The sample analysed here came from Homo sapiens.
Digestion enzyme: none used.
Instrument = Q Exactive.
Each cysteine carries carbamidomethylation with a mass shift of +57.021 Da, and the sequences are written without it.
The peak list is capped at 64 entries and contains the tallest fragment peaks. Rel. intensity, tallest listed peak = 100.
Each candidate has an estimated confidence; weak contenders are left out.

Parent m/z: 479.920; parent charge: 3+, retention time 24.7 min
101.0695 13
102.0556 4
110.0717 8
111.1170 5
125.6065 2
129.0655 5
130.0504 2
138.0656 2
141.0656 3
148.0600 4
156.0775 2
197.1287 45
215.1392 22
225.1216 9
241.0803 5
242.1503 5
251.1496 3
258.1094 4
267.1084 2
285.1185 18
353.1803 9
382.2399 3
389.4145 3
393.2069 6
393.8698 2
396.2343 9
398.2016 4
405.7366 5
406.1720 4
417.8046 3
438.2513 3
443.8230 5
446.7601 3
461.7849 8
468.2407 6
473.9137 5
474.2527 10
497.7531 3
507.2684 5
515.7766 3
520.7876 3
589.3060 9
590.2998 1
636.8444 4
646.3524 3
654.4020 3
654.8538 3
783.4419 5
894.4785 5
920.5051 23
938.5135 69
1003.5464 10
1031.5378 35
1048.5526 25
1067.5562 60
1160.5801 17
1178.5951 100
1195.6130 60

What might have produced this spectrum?
ELQEGARQKLHE
Posterior probability: 0.99

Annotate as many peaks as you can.
mz,ion
148.0600,y1
285.1185,y2
398.2016,y3
938.5135,y8
1067.5562,y9
1195.6130,y10
654.8538,y11++
130.0504,y1-H2O
267.1084,y2-H2O
920.5051,y8-H2O
1178.5951,y10-NH3
589.3060,y10-H2O++
225.1216,b2-H2O
353.1803,b3-H2O
636.8444,b11-H2O++
102.0556,a1
215.1392,a2
473.9137,prec-H2O+++
129.0655,internal-GA
242.1503,internal-LQ
251.1496,internal-LH
258.1094,internal-QE
101.0695,immonium Q
110.0717,immonium H

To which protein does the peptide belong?
Apolipoprotein A-I (APOA1, P02647), residues 149 to 160.

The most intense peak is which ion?
m/z 1178.5951 corresponds to y10-NH3, i.e. the last 10 residues (QEGARQKLHE), charge 1+ after loss of ammonia.